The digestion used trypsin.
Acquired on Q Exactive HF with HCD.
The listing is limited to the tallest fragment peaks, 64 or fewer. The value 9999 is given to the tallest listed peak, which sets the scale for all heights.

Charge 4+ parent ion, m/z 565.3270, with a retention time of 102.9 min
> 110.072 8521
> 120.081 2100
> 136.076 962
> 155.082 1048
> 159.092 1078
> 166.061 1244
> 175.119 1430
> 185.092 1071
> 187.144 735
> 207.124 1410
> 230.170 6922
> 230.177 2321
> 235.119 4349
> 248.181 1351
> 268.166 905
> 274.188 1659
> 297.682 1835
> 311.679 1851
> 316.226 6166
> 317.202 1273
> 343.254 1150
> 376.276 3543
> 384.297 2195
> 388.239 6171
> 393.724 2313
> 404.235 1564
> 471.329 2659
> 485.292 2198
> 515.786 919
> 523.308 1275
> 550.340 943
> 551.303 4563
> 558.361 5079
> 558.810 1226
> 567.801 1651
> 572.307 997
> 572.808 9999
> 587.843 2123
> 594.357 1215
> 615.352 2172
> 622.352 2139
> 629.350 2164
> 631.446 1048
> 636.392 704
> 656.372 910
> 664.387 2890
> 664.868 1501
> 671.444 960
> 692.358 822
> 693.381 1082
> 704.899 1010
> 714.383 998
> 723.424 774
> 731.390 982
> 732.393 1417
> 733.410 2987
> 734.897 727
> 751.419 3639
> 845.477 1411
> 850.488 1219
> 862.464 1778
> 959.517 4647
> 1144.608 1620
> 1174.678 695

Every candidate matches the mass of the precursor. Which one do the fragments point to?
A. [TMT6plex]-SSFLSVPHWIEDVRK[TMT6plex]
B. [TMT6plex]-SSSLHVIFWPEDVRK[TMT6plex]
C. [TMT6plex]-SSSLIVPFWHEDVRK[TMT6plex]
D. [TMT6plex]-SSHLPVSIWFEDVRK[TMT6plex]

A ([TMT6plex]-SSFLSVPHWIEDVRK[TMT6plex]).

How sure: strong, 90%
Matched peaks:
110.072 → immonium H
120.081 → immonium F
159.092 → immonium W
230.170 → cleaved tag
316.226 → y3^2
317.202 → b1
376.276 → y1
404.235 → b2
523.308 → a3
551.303 → b3
587.843 → y7^2
631.446 → y3
636.392 → a4
656.372 → y8^2
664.387 → b4
704.899 → y9^2
723.424 → a5
733.410 → b5-H2O
751.419 → b5
850.488 → b6
1174.678 → y7